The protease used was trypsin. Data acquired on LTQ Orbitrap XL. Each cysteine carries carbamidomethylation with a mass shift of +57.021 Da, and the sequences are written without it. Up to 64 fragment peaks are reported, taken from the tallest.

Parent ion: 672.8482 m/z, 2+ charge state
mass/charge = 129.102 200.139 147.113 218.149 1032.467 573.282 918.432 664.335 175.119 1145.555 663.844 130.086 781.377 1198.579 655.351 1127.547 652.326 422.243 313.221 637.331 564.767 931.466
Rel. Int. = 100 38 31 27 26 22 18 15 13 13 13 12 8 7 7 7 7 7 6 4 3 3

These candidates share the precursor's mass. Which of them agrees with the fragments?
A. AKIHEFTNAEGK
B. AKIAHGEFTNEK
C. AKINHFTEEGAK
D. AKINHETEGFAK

AKINHETEGFAK, option D.

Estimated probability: 0.99
Fragment ions:
mz,ion
147.113,y1+
218.149,y2+
422.243,y4+
652.326,y6+
781.377,y7+
918.432,y8+
1032.467,y9+
1145.555,y10+
573.282,y10++
637.331,y11++
200.139,b2+
313.221,b3+
1127.547,b10+
1198.579,b11+
129.102,y1-H2O+
130.086,y1-NH3+
564.767,y10-NH3++
663.844,parent-H2O++
664.335,parent-NH3++